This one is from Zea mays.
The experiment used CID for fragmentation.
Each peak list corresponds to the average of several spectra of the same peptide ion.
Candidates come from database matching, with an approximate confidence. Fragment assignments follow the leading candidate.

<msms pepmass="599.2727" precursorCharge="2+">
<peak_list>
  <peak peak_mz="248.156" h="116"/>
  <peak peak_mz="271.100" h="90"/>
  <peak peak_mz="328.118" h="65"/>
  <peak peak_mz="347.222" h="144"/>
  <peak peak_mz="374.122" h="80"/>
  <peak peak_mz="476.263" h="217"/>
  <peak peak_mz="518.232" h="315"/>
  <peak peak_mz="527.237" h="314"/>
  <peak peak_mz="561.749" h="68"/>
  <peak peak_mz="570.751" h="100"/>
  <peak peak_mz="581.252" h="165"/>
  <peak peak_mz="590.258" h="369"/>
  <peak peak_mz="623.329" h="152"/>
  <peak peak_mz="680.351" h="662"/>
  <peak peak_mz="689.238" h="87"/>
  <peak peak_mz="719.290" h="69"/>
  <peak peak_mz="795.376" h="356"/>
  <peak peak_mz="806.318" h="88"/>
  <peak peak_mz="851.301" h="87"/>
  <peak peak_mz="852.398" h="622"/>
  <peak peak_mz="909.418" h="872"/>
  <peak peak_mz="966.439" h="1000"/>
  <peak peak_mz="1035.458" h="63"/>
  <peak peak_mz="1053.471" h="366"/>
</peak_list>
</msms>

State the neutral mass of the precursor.
(m/z − 1.00728) × 2 = 1196.531 Da.

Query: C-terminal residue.
Lysine, K.

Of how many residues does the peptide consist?
13 residues long.

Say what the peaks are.
248.156: y2 +TK
347.222: y3 +V
476.263: y4 +E
623.329: y5 +F
680.351: y6 +G
795.376: y7 +D
852.398: y8 +G
909.418: y9 +G
966.439: y10 +G
1053.471: y11 +S
527.237: y11++
570.751: y12++ +S
851.301: b10
1035.458: y11-H2O
518.232: y11-H2O++
561.749: y12-H2O++
271.100: b4-H2O
328.118: b5-H2O
590.258: prec-H2O++

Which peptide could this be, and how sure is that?
GSSGGGDGFEVTK - 99%